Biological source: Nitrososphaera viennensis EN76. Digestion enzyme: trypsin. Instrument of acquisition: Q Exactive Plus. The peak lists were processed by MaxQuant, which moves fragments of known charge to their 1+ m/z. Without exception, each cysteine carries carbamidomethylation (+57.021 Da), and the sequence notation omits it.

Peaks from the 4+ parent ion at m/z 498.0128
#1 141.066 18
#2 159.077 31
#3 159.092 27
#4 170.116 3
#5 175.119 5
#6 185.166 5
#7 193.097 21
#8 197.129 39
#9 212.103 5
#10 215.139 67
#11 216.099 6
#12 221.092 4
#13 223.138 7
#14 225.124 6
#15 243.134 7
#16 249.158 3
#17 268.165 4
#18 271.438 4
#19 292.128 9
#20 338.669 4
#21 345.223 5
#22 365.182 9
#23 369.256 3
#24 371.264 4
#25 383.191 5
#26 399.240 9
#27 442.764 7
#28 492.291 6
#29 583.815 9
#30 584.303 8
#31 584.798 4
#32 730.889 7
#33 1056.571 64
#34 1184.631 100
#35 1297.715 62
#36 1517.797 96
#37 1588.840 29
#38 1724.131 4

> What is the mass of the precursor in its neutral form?
The neutral mass is 1988.022 Da, from (m/z − 1.00728) × 4.

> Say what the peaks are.
175.119 = y1 | 345.223 = y3 | 492.291 = y4 | 442.764 = y7²⁺ | 1056.571 = y9 | 1184.631 = y10 | 1297.715 = y11 | 730.889 = y12²⁺ | 1517.797 = y13 | 1588.840 = y14 | 243.134 = b2 | 583.815 = y10-H2O²⁺ | 584.303 = y10-NH3²⁺ | 225.124 = b2-H2O | 383.191 = b4-H2O | 215.139 = a2 | 141.066 = AS-H2O internal | 159.077 = AS internal | 193.097 = GY-CO internal | 216.099 = SAG internal | 221.092 = GY internal | 292.128 = AGY internal

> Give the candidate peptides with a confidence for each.
ELASAGYIQGDRVHFLGR
How sure: 0.99

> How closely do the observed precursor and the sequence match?
The calculated m/z is 498.0130, so the error is -0.4 ppm.

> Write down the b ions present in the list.
b2.

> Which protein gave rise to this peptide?
Translation initiation factor 2 subunit beta (eIF-2B, A0A060HU69), residues 71 to 88.

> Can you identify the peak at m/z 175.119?
The ion y1 accounts for m/z 175.119: the last residue (R), charge 1+.